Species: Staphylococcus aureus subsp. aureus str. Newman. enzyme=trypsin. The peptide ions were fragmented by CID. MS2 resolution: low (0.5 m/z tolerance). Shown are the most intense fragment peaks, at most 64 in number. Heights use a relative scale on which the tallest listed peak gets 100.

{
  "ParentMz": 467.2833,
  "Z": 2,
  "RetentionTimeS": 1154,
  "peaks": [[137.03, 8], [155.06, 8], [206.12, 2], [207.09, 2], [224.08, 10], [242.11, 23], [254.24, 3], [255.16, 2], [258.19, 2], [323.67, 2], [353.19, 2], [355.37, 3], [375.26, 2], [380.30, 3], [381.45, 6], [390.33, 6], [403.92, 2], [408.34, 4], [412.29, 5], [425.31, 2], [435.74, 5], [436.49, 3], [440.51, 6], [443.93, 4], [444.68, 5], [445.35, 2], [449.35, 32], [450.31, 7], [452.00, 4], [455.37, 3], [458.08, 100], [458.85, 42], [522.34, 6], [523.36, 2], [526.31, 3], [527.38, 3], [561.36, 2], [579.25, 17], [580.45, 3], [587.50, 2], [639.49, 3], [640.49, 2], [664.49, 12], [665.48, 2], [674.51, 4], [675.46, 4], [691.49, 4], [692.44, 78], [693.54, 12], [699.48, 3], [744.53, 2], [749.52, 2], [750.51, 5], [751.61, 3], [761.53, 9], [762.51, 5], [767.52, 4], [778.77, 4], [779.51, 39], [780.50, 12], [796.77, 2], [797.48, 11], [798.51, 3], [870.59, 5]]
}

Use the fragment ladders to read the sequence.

Neutral precursor mass: 932.552 Da, from m/z 467.2833 at charge 2+.

y-ion series, C-terminus onward, starting at 19.018 (water plus a proton):
y ion 155.06: +136.04 = a gap, left open
y ion 242.11: +87.05 = S
y ion 355.37: +113.26 = L/I
y ion 412.29: +56.92 = G
y ion 526.31: +114.02 = N
y ion 639.49: +113.18 = L/I
y ion 767.52: +128.03 = K/Q
Interval from the last y ion to the full peptide (MH+): 166.04 = a gap, left open

In the b series, reading runs from the N-terminus and begins at a proton (1.007):
b ion 408.34: +407.33 = a gap, left open
b ion 522.34: +114.00 = N
b ion 579.25: +56.91 = G
b ion 692.44: +113.19 = L/I
b ion 779.51: +87.07 = S
Beyond the last b ion, up to the whole peptide (MH+, less water): 136.04 = a gap, left open

Combined: [166.04](K/Q)LNGLS[136.04]. These steps give only the mass of each gap. I and L are not distinguished.

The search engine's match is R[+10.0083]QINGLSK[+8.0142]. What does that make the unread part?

The gap of 166.04 is R[+10.0083], calculated 166.109.
The gap of 136.04 is K[+8.0142], calculated 136.109.
Total: 932.552 Da calculated, 932.552 Da from the precursor.

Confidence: confident
Matched peaks: 137.03 [y1-H2O]; 155.06 [y1]; 224.08 [y2-H2O]; 242.11 [y2]; 355.37 [y3]; 380.30 [a3]; 408.34 [b3]; 412.29 [y4]; 458.08 [precursor-H2O 2+]; 522.34 [b4]; 523.36 [b4 iso1]; 526.31 [y5]; 561.36 [b5-H2O]; 579.25 [b5]; 580.45 [b5 iso1]; 639.49 [y6]; 664.49 [a6]; 674.51 [b6-H2O]; 692.44 [b6]; 693.54 [b6 iso1]; 749.52 [y7-H2O]; 750.51 [y7-NH3]; 751.61 [y7-NH3 iso1]; 761.53 [b7-H2O]; 767.52 [y7]; 779.51 [b7]; 780.50 [b7 iso1]